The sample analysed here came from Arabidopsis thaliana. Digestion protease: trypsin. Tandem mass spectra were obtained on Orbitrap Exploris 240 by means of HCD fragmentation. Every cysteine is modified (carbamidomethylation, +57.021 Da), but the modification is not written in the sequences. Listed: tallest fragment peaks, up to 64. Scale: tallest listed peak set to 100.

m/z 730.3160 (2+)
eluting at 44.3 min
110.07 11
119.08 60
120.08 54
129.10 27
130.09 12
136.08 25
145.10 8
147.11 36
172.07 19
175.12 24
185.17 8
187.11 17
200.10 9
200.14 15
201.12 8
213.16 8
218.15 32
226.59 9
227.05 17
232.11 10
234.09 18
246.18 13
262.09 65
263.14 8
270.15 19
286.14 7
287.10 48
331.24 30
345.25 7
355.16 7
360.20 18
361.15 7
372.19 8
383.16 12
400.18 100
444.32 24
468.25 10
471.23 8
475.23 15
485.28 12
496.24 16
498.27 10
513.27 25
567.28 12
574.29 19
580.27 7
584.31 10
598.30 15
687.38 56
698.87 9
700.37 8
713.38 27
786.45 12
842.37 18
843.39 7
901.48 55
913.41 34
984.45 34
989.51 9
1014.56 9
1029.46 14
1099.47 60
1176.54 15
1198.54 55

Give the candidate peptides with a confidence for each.
TCVDAAEDEFFR 99%

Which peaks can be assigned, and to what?
120.08	Imm-F
175.12	y1
234.09	a2
262.09	b2
286.14	internal VDA
361.15	b3
598.30	y4
842.37	y6
913.41	y7
984.45	y8
1099.47	y9
1198.54	y10

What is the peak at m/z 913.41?
It is y7 at m/z 913.41: the last 7 residues (AEDEFFR), charge 1+.

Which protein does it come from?
ATP synthase gamma chain 1, chloroplastic (ATPC1, Q01908), residues 254 to 265; it is shared, with other genes numbering 2.

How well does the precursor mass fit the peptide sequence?
Taking 730.3115 as the calculated m/z, the error equals +6.1 ppm.